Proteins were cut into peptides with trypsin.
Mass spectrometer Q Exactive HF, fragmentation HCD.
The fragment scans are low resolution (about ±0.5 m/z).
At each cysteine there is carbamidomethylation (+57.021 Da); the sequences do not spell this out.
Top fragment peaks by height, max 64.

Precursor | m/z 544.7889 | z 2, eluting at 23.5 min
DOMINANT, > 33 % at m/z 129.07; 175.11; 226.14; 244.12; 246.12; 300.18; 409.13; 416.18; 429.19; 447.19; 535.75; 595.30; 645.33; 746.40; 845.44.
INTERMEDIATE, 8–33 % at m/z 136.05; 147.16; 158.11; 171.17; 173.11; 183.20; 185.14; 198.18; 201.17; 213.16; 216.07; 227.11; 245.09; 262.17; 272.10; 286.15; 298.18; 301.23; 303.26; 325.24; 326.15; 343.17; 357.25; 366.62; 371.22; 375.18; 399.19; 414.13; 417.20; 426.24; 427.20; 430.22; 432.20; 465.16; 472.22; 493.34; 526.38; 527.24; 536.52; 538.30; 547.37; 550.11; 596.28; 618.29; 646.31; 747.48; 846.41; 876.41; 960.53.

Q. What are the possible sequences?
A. QDVTVVGSAGR [strong, 90%] or QDVQM(+15.99)KPVK [very weak, 5%]
More than one sequence is compatible with the scan.

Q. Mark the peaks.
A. 158.11 (y1-NH3); 175.11 (y1); 216.07 (a2); 226.14 (b2-H2O); 244.12 (b2); 286.15 (y3-NH3); 303.26 (y3); 326.15 (b3-NH3); 343.17 (b3); 416.18 (a4); 426.24 (b4-H2O); 427.20 (b4-NH3); 447.19 (y5); 535.75 (prec-H2O++); 645.33 (y7); 646.31 (y7 isotope); 746.40 (y8); 747.48 (y8 isotope); 845.44 (y9); 846.41 (y9 isotope); 960.53 (y10)

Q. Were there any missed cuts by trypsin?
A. No, none.

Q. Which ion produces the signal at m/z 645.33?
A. The signal at m/z 645.33 is annotated y7: the last 7 residues (VVGSAGR), charge 1+.

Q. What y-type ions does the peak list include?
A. y1, y3, y5, y7, y8, y9 and y10.

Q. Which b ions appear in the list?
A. b2 and b3.